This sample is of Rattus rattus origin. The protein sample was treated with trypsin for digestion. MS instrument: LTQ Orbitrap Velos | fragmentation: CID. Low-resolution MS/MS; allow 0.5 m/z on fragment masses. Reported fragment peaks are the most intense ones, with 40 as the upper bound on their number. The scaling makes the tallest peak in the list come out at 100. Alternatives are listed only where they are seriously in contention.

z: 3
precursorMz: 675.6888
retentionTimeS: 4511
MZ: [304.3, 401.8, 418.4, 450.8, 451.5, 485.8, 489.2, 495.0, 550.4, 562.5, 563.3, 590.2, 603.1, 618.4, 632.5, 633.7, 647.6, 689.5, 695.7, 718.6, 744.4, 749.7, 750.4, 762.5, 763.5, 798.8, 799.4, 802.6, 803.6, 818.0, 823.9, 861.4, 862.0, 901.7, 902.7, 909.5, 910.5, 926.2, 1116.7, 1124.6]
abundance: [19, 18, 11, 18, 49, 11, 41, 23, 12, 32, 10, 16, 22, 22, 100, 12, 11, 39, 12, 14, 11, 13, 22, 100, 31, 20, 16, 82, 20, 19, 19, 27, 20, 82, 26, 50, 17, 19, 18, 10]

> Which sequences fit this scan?
1. [iTRAQ8plex]-IGDVLVSQFSGENAER | 99%

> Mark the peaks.
b9^2 632.5, y7 762.5, b6 901.7, b5 802.6, y8 909.5, b6^2 451.5, y4 489.2, b4 689.5, a3 562.5, y7 M+1 763.5, b6 M+1 902.7, y5 618.4, b5 M+1 803.6, b15^2 926.2, y2 304.3, b8 1116.7, y8 M+1 910.5, y13^2 718.6, b11-H2O^2 695.7, b1 418.4, y7-H2O 744.4, y10 1124.6